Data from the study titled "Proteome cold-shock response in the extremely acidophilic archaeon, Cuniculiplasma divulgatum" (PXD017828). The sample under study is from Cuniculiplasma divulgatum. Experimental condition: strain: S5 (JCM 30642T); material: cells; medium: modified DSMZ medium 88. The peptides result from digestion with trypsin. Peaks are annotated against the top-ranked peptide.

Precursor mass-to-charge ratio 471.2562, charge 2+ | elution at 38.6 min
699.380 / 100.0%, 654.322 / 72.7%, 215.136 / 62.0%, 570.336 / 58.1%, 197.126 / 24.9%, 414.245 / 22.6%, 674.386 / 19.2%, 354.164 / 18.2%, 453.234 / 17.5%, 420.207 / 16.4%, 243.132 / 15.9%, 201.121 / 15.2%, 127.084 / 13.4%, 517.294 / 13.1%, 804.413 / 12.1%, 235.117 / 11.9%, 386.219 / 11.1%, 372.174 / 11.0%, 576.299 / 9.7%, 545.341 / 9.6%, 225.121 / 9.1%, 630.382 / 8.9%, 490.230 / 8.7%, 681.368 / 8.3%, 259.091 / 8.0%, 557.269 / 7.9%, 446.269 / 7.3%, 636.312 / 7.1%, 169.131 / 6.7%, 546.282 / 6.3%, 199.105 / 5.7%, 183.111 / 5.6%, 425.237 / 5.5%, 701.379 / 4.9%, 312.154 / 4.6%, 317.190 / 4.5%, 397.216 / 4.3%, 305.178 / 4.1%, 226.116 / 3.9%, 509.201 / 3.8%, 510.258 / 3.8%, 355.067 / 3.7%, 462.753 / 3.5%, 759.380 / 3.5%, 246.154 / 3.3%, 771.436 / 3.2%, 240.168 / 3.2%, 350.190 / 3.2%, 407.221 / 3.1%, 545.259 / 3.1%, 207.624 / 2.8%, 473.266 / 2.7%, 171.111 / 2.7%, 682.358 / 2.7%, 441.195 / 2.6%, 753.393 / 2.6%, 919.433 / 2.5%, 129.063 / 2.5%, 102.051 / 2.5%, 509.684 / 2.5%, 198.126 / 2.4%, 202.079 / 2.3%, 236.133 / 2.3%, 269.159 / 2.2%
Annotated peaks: 246.154 -> y2 +AR | 317.190 -> y3 +A | 414.245 -> y4 +P | 207.624 -> y4^2 | 236.133 -> y5^2 +G | 570.336 -> y6 +V | 699.380 -> y7 +E | 350.190 -> y7^2 | 243.132 -> b2 +EI | 372.174 -> b3 +E | 397.216 -> y4-NH3 | 681.368 -> y7-H2O | 682.358 -> y7-NH3 | 225.121 -> b2-H2O | 354.164 -> b3-H2O | 453.234 -> b4-H2O | 510.258 -> b5-H2O | 215.136 -> a2 | 226.116 -> internal GPA
Best match: EIEVGPAAR 99%
Formula: C40H68N12O14 | Mass error: +0.1 ppm | Intensity explained: 48% | Cleavages seen: 6 of 8 | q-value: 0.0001 | Observed mass: 940.498 Da